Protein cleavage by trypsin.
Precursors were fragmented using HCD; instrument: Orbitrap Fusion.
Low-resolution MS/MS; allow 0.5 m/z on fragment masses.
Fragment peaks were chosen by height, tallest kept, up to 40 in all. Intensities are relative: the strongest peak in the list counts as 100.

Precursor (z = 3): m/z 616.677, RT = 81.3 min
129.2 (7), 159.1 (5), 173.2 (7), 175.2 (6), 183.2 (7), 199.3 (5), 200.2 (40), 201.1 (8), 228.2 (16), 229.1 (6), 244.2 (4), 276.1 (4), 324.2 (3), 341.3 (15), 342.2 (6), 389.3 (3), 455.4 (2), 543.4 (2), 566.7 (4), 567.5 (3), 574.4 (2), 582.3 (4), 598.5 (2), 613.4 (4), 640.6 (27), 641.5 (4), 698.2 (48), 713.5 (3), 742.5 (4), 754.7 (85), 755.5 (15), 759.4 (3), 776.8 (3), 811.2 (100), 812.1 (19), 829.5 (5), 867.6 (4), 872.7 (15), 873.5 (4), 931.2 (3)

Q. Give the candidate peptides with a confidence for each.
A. NLLIDFFRGPTVSNVR
Assignment confidence: 99%
Other possibilities: none found

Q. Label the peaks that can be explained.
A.
m/z 175.2: y1
m/z 200.2: a2
m/z 228.2: b2
m/z 324.2: b3-17
m/z 341.3: b3
m/z 574.4: y5
m/z 640.6: y11^2+
m/z 698.2: y12^2+
m/z 754.7: y13^2+
m/z 811.2: y14^2+
m/z 829.5: y8
m/z 867.6: y15^2+

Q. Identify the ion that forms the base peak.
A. m/z 811.2 corresponds to y14^2+, i.e. the last 14 residues (LIDFFRGPTVSNVR), charge 2+.

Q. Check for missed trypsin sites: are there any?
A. 1, after R8.

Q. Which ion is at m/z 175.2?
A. m/z 175.2 is labelled y1, which refers to the last residue (R), charge 1+.

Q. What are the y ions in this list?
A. y1, y5, y8, y11, y12, y13, y14 and y15.